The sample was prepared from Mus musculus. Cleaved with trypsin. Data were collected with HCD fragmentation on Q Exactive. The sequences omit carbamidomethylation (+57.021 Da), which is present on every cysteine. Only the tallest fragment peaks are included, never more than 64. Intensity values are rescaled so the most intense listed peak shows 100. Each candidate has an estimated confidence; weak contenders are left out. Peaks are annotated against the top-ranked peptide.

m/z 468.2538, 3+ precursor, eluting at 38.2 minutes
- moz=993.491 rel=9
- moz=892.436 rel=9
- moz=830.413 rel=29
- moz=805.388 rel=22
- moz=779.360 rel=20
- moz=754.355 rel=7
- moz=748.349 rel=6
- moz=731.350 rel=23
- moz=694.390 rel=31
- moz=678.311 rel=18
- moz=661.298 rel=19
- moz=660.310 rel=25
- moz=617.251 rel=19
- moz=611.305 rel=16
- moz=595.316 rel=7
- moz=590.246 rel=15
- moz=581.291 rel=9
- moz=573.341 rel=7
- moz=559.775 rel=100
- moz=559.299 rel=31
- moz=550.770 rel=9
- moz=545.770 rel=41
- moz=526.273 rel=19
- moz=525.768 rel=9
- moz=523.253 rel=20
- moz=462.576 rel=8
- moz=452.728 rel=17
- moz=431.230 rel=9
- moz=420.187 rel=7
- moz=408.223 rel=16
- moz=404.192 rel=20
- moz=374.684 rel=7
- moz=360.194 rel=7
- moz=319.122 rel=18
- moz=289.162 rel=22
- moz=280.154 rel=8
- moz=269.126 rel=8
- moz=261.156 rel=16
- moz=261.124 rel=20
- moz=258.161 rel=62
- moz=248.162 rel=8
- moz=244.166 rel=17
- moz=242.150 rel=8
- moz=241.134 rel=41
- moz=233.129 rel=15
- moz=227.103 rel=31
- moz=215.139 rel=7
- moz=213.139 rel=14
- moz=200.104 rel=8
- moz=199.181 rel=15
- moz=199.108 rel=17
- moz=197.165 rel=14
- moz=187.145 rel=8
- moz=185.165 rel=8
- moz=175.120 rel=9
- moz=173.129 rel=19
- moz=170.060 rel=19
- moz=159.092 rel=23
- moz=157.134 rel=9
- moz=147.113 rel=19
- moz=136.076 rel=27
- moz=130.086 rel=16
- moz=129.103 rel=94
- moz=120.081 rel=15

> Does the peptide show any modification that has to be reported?
Yes, as follows: deamidation on N9.

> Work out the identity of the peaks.
147.113  y1
261.156  y2
408.223  y3
523.253  y4
660.310  y5
731.350  y6
830.413  y7
993.491  y8
545.770  y9^2
581.291  y10^2
573.341  b5
129.103  y1-18
130.086  y1-17
462.576  precursor-17^3
360.194  int(PYV)
431.230  int(APYV)
120.081  F immonium
136.076  Y immonium

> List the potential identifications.
KIAPYVAHN[+0.9840]FNK
How sure: 98%

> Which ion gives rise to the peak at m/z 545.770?
m/z: 545.770 | Ion: y9^2 | Description: the last 9 residues (PYVAHNFNK), charge 2+

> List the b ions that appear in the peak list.
b5.

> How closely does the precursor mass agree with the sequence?
The m/z should be 468.2541 in theory, so the error is -0.7 ppm.

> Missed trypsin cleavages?
1, namely after K1.